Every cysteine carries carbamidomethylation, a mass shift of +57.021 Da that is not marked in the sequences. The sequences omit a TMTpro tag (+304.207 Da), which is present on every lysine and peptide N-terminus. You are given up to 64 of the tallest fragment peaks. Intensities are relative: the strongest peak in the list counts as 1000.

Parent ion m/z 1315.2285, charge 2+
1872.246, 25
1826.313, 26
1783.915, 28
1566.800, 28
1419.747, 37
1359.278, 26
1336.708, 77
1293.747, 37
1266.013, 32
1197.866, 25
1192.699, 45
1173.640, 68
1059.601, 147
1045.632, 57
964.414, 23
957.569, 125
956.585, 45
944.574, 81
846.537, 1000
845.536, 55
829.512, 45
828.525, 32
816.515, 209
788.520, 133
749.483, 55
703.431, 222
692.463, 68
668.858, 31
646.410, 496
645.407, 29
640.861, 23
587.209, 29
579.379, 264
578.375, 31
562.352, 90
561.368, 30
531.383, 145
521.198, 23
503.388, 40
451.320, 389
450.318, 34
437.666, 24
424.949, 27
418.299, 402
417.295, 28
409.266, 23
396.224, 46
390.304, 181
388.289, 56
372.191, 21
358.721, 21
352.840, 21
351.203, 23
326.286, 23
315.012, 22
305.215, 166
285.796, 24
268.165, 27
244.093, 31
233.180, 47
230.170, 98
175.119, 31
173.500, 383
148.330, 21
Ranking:
1. LLDGIQDNYTFAQPGIQK (firm, 99%)
Formula: C107[13C]14H191N25[15N]4O35; Error: +0.6 ppm; Explained intensity: 78%; Bond coverage: 16 of 17; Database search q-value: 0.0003; Protein match: TBC domain-containing protein (Tbc1d22b, A6JJV3); Order not fixed by the main ion series: A12-Q13
What each peak is:
y1: 451.320
y2: 579.379
y3: 692.463
y4: 749.483
y5: 846.537
y7: 1045.632
y8: 1192.699
y9: 1293.747
b1: 418.299
b2: 531.383
b3: 646.410
b4: 703.431
b5: 816.515
b6: 944.574
b7: 1059.601
b8: 1173.640
b9: 1336.708
b13: 1783.915
y2-H2O: 561.368
y2-NH3: 562.352
y5-NH3: 829.512
y6-NH3: 957.569
b10-H2O: 1419.747
b11-H2O: 1566.800
a1: 390.304
a2: 503.388
a5: 788.520
int(QD): 244.093
int(PGI): 268.165
int(QPGI): 396.224
int(QDNY): 521.198
tag ion: 305.215

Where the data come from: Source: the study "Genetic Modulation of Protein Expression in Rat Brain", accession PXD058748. The origin of the sample is Rattus norvegicus. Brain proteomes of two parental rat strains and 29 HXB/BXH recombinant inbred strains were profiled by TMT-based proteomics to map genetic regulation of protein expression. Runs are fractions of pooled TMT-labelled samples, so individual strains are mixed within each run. The proteins underwent trypsin digestion. The instrument was Orbitrap Fusion, and the fragmentation method was HCD.